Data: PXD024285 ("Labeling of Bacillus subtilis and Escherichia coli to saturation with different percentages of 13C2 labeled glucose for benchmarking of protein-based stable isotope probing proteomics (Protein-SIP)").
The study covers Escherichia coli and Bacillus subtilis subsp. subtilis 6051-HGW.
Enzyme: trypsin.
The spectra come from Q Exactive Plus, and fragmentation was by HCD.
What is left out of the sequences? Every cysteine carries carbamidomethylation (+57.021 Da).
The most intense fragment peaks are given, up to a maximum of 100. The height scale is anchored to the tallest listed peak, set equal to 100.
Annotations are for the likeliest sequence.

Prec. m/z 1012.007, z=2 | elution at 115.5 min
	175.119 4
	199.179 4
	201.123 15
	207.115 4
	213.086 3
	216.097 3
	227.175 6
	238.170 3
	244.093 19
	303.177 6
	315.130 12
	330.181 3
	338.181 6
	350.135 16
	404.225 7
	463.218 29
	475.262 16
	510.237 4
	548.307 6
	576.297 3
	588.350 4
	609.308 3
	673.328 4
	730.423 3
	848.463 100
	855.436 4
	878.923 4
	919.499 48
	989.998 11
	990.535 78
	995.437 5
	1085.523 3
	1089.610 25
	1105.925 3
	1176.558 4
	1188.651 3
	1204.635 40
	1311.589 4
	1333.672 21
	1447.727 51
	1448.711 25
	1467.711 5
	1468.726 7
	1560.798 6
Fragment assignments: y1 (175.119), y3 (303.177), y4 (404.225), y5 (475.262), y6 (588.350), y8 (848.463), y9 (919.499), y10 (990.535), y11 (1089.610), y12 (1204.635), y13 (1333.672), y14 (1447.727), y15 (1560.798), b2 (201.123), b4 (463.218), b5 (576.297), b3-H2O (330.181), a5 (548.307), int NE-CO (216.097), int NE (244.093), int SFD (350.135)
Putative IDs:
#1 LSFDINEDVAAPYIATGAR, 0.99
Mods: none
Matched intensity: 79%
Species: Escherichia coli
Measured neutral mass: 2021.999 Da
Stretches of unproven order: L1-S2, F3-D4, P12-Y13, G17-A18